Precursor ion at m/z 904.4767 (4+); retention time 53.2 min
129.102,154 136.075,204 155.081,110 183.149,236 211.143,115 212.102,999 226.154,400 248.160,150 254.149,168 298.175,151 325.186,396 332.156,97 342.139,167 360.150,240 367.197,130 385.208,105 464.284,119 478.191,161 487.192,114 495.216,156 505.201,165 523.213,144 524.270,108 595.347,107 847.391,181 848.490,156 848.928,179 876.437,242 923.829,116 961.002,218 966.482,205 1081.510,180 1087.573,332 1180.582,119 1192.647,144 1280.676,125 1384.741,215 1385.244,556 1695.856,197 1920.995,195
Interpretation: SSGGAYPNIPLSSPLPGVPKPVFATVDGQEKFETK
Posterior probability: 90%
Close rivals: nothing close
Molecular formula: C165H256N40O51 | Calculated mass: 3613.8668 Da | Error: +3.0 ppm | Matched intensity: 63% | Bonds covered: 12 of 34 | Species: Homo sapiens | Residues whose order the peaks leave open: S1-A5, P7-I9, P10-S13, P14-L15, P16-V18, P19-K20, P21-T25, G28-K31, F32-E33, T34-K35
Fragment ions:
y1-H2O+	129.102
imm. Y	136.075
y2+	248.160
PGV internal	254.149
PLS internal	298.175
PNI internal	325.186
a5+	332.156
b5-H2O+	342.139
b5+	360.150
PLSS internal	385.208
PLPGV internal	464.284
a6+	495.216
b6-H2O+	505.201
b6+	523.213
y4+	524.270
PLSSPL internal	595.347
b9+	847.391
y17++	961.002
y8+	966.482
y9+	1081.510
y20++	1087.573
y10+	1180.582
y22++	1192.647
y26++	1384.741
y26++ isotope	1385.244
y15+	1695.856
y17+	1920.995

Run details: Sample origin: Homo sapiens. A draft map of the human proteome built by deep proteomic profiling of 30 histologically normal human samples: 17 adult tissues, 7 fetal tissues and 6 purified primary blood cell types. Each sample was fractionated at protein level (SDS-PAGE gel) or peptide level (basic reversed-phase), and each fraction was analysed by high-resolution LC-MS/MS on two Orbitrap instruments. The sample: clinical group: histologically normal; time: fetal; material: heart; extract: basic reversed-phase peptide fractionation; method: basic reversed-phase fractionation, LTQ Orbitrap Elite; fraction: 17. MS2 fragmentation method: HCD.